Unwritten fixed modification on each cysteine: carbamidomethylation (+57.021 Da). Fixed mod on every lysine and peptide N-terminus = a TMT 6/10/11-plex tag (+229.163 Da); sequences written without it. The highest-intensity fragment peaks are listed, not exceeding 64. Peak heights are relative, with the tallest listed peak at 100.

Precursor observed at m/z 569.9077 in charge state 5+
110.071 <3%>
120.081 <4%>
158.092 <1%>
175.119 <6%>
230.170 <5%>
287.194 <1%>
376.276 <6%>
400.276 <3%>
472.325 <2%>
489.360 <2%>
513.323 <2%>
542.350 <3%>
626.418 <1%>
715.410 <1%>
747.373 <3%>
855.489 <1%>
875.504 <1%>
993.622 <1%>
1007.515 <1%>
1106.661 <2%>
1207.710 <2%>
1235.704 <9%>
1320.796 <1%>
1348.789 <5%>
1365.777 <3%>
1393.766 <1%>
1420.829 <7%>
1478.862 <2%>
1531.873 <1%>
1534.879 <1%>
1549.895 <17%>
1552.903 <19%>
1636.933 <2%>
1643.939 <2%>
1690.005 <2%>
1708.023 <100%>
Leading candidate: EATTDFTVDSRPLTQVGGDHIK [90%]
Formula: C118[13C]8H203N31[15N]2O41
Theoretical neutral mass: 2844.5023 Da
Mass error: -0.1 ppm
Explained intensity: 20%
Source protein: Filamin-B (FLNB, O75369)
Protein's organism: Homo sapiens
Measured neutral mass: 2844.502 Da
Residues the ladder does not order: E1-D5, F6-D9, R11-V16, G17-D19
Peak assignments:
376.28,y1
489.36,y2
626.42,y3
855.49,y6
1549.90,y12
1636.93,y13
747.37,b5
110.07,H immonium
120.08,F immonium
230.17,intact tag

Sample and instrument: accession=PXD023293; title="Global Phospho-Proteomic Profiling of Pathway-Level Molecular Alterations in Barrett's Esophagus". The sample under study is from Homo sapiens. Recorded for this sample: material: esophageal biopsy; multiplexed: Barrett's esophagus, paired adjacent normal and non-Barrett's control biopsies. Digested with trypsin. Recorded on Q Exactive HF-X. Fragment m/z values are singly charged equivalents where a charge could be assigned, and as recorded otherwise.